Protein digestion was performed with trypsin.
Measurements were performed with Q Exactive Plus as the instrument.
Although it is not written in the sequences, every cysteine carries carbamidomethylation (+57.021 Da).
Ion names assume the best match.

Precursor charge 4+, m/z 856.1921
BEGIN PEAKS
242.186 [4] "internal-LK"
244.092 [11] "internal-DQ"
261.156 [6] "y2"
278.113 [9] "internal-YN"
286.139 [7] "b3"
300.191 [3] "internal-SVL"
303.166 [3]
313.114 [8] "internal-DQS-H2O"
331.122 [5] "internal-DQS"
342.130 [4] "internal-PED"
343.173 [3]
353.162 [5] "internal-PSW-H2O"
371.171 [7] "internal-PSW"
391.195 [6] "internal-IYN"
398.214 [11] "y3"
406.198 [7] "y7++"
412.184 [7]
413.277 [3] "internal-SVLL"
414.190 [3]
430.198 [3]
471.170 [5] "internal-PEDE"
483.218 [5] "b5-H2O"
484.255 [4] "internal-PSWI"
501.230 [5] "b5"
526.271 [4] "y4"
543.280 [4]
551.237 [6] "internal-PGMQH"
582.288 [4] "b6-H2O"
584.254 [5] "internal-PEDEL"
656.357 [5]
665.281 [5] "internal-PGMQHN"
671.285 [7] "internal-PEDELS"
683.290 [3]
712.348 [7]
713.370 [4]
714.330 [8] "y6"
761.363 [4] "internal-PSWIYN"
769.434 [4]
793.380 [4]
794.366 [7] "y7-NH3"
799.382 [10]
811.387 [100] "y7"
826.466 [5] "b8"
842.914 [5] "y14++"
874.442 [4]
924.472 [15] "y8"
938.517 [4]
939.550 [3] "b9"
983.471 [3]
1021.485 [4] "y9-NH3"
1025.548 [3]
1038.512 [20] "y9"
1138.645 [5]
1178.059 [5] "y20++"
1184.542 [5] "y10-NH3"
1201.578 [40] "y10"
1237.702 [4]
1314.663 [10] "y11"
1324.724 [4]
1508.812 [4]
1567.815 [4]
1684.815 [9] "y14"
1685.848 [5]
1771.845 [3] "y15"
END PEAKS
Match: AVDQSVLLLKPEDELSPSWIYNLPGMQHNK (99%)
Theoretical neutral mass: 3420.7388 Da
Cleavages seen: 16 of 29
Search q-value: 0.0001
Measured neutral mass: 3420.739 Da
Order not fixed by the main ion series: A1-D3, Q4-S5, V6-L8, P11-L15, P17-W19, G25-M26, N29-K30